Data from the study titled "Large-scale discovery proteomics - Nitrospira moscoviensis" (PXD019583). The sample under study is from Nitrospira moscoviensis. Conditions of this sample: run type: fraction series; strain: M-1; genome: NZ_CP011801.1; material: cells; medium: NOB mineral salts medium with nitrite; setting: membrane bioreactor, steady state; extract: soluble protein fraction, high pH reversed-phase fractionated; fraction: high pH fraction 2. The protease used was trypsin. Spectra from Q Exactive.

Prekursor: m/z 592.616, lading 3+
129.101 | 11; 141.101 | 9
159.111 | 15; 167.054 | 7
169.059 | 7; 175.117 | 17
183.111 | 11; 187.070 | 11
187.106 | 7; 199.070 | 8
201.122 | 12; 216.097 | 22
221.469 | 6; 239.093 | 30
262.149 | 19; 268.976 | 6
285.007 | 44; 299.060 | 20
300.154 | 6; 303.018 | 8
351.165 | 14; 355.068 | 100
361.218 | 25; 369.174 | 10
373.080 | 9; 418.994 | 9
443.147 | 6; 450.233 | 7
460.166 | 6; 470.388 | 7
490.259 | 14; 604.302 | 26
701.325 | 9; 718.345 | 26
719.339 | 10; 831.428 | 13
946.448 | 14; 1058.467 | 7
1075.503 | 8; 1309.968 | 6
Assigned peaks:
- 175.117: y1
- 262.149: y2
- 361.218: y3
- 490.259: y4
- 604.302: y5
- 718.345: y6
- 831.428: y7
- 946.448: y8
- 1075.503: y9
- 187.070: b2
- 300.154: b3
- 351.165: y6-NH3++
- 1058.467: y9-NH3
- 169.059: b2-H2O
- 369.174: b4-H2O
- 460.166: internal-SQED
Best match: EGLSVSQEDLNNEVSR
Confidence in the match: 0.99
Modified residues: none
Intensity explained: 37%
Taxon: Nitrospira moscoviensis